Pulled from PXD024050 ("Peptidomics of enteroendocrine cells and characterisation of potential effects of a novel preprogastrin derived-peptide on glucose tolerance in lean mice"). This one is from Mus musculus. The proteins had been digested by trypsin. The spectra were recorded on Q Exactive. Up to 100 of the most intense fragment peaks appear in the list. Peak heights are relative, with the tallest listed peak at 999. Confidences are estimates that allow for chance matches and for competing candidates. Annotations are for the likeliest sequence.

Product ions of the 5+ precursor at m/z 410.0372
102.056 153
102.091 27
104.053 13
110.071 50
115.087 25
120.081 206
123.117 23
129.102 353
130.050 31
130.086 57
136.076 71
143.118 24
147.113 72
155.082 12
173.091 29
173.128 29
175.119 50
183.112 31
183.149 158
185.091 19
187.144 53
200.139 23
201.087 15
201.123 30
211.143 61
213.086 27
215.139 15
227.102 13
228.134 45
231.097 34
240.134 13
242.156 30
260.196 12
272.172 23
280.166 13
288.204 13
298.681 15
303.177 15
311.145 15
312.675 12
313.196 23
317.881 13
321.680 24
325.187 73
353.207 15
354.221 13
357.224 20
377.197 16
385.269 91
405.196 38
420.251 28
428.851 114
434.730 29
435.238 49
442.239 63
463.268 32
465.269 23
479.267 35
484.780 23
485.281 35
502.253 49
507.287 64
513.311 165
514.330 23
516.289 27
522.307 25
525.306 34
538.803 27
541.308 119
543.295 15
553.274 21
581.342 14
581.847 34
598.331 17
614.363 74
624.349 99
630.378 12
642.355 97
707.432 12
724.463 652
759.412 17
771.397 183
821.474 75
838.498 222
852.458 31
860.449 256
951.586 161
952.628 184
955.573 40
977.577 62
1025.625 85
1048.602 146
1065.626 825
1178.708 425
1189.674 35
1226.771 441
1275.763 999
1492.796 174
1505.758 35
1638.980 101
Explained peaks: 1275.763 -> y11; 1065.626 -> y9; 724.463 -> y6; 1178.708 -> y10; 129.102 -> a2; 838.498 -> y7; 771.397 -> b7; 513.311 -> a5; 951.586 -> y8; 183.149 -> int PL-28; 102.056 -> immonium E; 1048.602 -> y9-17; 541.308 -> b5; 624.349 -> b6-18; 642.355 -> b6; 821.474 -> y7-17; 614.363 -> a6; 325.187 -> int PLN; 442.239 -> b4; 211.143 -> int PL; 175.119 -> y1; 228.134 -> int LN; 231.097 -> int TE; 183.112 -> int VT-18; 201.123 -> int VT; 242.156 -> y6^3+; 173.128 -> int VT-28; 434.730 -> b8^2+; 213.086 -> int TE-18; 321.680 -> b6^2+; 200.139 -> int AK; 272.172 -> y2; 313.196 -> b3; 377.197 -> b7-18^2+; 581.342 -> y10-17^2+; 354.221 -> y6-17^2+; 227.102 -> int EP; 707.432 -> y6-17; 312.675 -> b6-18^2+
Top hit: GVREVTEPLNLNPAKRPR
Estimated confidence: near certain, 99%
Alternative assignments: none
Modified residues: none
Chemical formula: C88H152N30O26
Precursor error: +0.1 ppm
Protein: N-acylneuraminate cytidylyltransferase (Cmas, Q99KK2)
Taxon: Mus musculus
Measured neutral mass: 2045.150 Da